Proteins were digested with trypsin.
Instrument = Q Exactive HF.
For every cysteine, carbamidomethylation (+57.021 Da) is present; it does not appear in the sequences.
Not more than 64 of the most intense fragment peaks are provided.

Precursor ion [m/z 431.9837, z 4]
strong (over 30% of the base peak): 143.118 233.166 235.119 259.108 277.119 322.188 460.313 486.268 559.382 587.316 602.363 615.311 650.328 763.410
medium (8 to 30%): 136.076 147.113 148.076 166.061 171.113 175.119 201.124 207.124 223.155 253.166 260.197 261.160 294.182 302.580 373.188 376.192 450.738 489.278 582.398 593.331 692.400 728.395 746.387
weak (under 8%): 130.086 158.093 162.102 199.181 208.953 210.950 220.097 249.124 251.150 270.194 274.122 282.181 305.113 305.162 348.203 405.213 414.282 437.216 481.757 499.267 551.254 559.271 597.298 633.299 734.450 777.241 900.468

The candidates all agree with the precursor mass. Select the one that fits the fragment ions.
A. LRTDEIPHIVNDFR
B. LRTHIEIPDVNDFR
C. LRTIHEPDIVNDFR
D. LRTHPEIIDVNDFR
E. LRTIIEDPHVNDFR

A

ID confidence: 0.99
Peak identities:
322.188	y2+
615.311	b5+
235.119	int PH
486.268	b4+
763.410	y6+
587.316	a5+
650.328	y5+
175.119	y1+
728.395	b6+
253.166	b2-NH3+
223.155	int HI-CO
746.387	y6-NH3+
207.124	int PH-CO
450.738	y7++
251.150	int HI
305.162	y2-NH3+
633.299	y5-NH3+
270.194	b2+
499.267	y8++
481.757	b8++
348.203	int IPH
158.093	y1-NH3+
551.254	y4+
597.298	b5-H2O+
900.468	y7+
437.216	y3+